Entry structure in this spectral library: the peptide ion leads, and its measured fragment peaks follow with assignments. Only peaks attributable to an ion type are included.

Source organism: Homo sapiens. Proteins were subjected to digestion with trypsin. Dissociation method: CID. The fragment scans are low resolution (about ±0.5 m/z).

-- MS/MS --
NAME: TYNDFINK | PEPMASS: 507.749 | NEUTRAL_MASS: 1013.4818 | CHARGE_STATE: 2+
237.05 452 "a2", 261.19 54 "y2", 265.09 193 "b2", 374.22 30 "y3", 379.14 21 "b3", 457.41 52 "y7(2+)", 477.32 34 "b4-NH3", 494.23 35 "b4",
498.52 244 "precursor-H2O(2+)", 521.31 61 "y4", 522.43 15 "y4 M+1", 636.36 112 "y5", 637.38 31 "y5 M+1", 641.27 23 "b5", 736.41 25 "b6-H2O", 750.41 999 "y6",
751.41 309 "y6 M+1", 754.43 26 "b6", 868.35 25 "b7", 869.44 15 "b7 M+1", 913.45 38 "y7"
Assignment confidence: very strong